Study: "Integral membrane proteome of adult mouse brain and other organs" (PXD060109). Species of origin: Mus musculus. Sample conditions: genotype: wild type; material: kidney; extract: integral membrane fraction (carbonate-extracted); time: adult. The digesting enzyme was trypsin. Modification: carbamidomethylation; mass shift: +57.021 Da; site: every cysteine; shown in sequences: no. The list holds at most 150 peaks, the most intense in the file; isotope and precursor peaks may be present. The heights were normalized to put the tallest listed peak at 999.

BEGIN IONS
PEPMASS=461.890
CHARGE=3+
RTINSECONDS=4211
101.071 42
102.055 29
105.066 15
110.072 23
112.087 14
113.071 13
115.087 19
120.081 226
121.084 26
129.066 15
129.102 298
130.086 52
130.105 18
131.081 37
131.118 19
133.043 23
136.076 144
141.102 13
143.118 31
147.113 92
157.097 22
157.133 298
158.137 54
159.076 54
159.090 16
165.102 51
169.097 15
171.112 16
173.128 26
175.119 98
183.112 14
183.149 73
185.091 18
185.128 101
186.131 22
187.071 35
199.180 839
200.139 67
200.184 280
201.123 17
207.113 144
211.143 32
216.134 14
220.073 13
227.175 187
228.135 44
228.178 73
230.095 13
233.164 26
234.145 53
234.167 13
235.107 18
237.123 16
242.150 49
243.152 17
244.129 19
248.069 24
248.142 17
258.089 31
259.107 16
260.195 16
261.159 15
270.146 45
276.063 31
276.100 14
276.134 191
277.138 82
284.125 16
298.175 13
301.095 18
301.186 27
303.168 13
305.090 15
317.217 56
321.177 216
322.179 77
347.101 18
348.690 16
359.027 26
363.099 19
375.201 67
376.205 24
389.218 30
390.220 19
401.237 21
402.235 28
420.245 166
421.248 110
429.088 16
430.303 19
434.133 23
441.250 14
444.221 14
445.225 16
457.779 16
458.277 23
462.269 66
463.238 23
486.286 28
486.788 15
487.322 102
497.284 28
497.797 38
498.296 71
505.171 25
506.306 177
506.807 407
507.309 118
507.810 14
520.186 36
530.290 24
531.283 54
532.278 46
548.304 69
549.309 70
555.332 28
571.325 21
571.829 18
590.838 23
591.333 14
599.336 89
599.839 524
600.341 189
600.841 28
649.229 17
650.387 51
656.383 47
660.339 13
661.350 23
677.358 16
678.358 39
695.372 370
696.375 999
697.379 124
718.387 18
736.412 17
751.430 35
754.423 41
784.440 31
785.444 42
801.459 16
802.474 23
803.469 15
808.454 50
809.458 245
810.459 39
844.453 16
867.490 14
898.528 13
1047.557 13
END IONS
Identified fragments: y1 +K 147.113, y2 +L 260.195, y3 +G 317.217, y4 +I 430.303, y5 +G 487.322, y6 +Y 650.387, y7 +T 751.430, b2 +AS 159.076, b4 +CD 434.133, b5 +A 505.171, y1-18 129.102, y1-17 130.086, y10-18 1047.557, b3-18 301.095, a2 131.081, imm(Q) 101.071, imm(C(cam)) 133.043, imm(Y) 136.076, y1-18 M+1 130.105
Possible sequences:
1) ASCDAQTYGIGLK [probable]
Chemical formula: C58H94N16O21S
Calculated mass: 1382.6500 Da
Explained intensity: 11%
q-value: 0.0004
Observed mass: 1382.648 Da
Residues the ladder does not order: A1-S2, C3-D4
Likely interfering peptide: IIFQVSSK [z=2] - b2 227.175, y2 234.145, y3 321.177, y4 420.245, y5 548.304, y6 695.372, y7 808.454